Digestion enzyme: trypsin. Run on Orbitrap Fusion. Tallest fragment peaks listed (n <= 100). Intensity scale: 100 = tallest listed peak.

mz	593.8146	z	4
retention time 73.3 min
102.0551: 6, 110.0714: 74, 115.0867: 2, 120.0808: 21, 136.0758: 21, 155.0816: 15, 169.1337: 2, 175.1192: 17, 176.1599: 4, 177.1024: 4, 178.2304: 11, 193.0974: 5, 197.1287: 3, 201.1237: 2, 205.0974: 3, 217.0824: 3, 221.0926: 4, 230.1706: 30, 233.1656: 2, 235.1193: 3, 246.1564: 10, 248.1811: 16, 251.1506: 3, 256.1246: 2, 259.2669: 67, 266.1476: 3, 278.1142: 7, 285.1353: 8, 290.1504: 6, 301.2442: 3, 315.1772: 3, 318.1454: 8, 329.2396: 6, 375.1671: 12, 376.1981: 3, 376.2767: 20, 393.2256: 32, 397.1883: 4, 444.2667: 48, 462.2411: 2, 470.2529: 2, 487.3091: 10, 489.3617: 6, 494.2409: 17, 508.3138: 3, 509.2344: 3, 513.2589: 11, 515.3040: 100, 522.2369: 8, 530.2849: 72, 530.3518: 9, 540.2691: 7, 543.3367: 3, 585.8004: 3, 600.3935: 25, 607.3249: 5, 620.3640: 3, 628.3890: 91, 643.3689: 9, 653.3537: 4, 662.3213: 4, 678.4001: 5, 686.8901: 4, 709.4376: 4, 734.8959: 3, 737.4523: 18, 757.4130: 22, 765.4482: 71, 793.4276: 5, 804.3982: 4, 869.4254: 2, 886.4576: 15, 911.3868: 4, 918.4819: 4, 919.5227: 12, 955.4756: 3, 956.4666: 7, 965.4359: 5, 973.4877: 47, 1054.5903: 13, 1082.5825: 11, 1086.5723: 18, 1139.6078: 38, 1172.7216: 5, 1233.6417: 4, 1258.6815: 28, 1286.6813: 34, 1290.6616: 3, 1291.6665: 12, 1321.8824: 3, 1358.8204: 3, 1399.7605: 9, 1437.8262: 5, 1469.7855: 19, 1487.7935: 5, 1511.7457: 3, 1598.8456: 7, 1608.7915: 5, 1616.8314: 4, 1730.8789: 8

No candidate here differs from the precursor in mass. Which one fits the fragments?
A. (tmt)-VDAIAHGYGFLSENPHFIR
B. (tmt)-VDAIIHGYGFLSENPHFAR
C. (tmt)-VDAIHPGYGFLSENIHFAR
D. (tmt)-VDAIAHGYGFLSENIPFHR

C, i.e. (tmt)-VDAIHPGYGFLSENIHFAR. Matches (b and y ions) = 5 for A, 8 for B, 22 for C and 5 for D.

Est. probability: 99%
Annotation: 175.12 y1, 246.16 y2, 393.23 y3, 530.28 y4, 643.37 y5, 757.41 y6, 886.46 y7, 973.49 y8, 1086.57 y9, 1233.64 y10, 1290.66 y11, 804.40 y14(2+), 329.24 b1, 444.27 b2, 515.30 b3, 628.39 b4, 765.45 b5, 919.52 b7, 1082.58 b8, 1139.61 b9, 1286.68 b10, 1399.76 b11, 376.20 y3-NH3, 513.26 y4-NH3, 869.43 y7-NH3, 955.48 y8-H2O, 956.47 y8-NH3, 734.90 b12-H2O(2+), 301.24 a1, 487.31 a3, 600.39 a4, 737.45 a5, 1054.59 a8, 1258.68 a10, 155.08 int PG, 177.10 int GF-CO, 193.10 int GY-CO, 201.12 int LS, 205.10 int GF, 217.08 int SE, 221.09 int GY, 235.12 int HP, 251.15 int IH, 278.11 int GYG, 285.14 int HF, 318.15 int PGY, 375.17 int PGYG, 494.24 int ENIH, 522.24 int PGYGF, 102.06 immonium E, 110.07 immonium H, 120.08 immonium F, 136.08 immonium Y, 230.17 tag ion